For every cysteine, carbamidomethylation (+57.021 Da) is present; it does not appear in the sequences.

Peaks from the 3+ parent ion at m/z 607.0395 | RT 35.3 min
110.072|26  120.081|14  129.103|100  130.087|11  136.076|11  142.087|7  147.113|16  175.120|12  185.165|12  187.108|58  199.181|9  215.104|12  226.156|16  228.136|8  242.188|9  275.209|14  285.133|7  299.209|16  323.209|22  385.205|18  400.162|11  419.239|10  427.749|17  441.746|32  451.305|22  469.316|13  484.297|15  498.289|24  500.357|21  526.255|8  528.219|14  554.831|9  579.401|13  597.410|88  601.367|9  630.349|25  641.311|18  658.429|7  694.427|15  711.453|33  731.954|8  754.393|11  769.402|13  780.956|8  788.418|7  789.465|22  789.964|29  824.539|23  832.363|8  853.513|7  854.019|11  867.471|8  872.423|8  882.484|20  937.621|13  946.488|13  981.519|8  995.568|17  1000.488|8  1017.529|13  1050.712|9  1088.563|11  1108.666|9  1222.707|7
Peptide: LKDFHQLLLNPPKKK - secure
Mods: none | Elemental formula: C86H143N23O20 | Monoisotopic mass: 1818.0880 Da | Precursor mass error: +4.8 ppm | Bond coverage: 11 of 14 | From protein: Serine/threonine-protein phosphatase 6 regulatory subunit 2 (PPP6R2, O75170) | Residues: 312-326 | Protein's organism: Homo sapiens | Observed mass: 1818.097 Da
Identified fragments:
mz,ion
110.072,immonium H
120.081,immonium F
129.103,y1-H2O
130.087,y1-NH3
147.113,y1
226.156,int(PK)
228.136,int(LN)
242.188,b2
275.209,y2
285.133,int(FH)
299.209,y5^2
323.209,int(PPK)
385.205,b6^2
400.162,int(DFH)
441.746,b7^2
451.305,int(PPKK)
469.316,y8^2
498.289,b8^2
500.357,y4
528.219,int(DFHQ)
554.831,b9^2
597.410,y5
601.367,parent-NH3^3
694.427,y6-NH3
711.453,y6
731.954,y12^2
769.402,b6
780.956,y13-NH3^2
789.465,y13^2
789.964,y13^2 iso1
824.539,y7
853.513,y14^2
854.019,y14^2 iso1
882.484,b7
937.621,y8
995.568,b8
1050.712,y9
1108.666,b9
1222.707,b10

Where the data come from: Source organism: Homo sapiens. Protease used: trypsin. Precursors were fragmented using HCD.